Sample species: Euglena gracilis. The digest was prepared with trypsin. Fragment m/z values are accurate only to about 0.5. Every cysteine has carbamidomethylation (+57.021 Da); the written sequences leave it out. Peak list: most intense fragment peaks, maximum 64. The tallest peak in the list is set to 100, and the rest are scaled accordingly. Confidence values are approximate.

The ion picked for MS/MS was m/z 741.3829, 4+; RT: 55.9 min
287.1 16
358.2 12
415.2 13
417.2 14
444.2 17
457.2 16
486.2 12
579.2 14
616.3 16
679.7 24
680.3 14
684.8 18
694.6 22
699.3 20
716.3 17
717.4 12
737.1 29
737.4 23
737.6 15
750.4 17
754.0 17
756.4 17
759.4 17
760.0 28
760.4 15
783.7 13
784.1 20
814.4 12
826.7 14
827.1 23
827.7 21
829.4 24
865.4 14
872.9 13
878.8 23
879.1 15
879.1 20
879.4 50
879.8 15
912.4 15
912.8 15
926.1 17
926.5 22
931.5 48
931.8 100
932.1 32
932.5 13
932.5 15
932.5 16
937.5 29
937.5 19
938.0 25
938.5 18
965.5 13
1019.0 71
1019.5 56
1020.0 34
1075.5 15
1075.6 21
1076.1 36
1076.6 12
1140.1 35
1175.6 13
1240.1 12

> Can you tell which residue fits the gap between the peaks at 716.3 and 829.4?
Difference 113.1, in line with leucine or isoleucine (L/I) (residue mass 113.1).

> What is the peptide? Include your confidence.
AVGTGVEAQLYENLFAKASAILHDSTEK - 99%

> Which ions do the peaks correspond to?
579.2	y5
716.3	y6
829.4	y7
759.4	y14^2+
937.5	y17^2+
1019.0	y18^2+
1076.1	y19^2+
1140.1	y20^2+
1175.6	y21^2+
784.1	y21^3+
879.1	y24^3+
912.8	y25^3+
926.5	b10
932.1	b18^2+
699.3	y6-NH3
737.1	parent-H2O^4+

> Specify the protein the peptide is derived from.
malate synthase (MS-ICL, Q8LPA6), residues 1135 to 1162.

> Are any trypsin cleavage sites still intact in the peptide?
Uncut after K17; total 1.

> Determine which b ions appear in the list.
b10 and b18.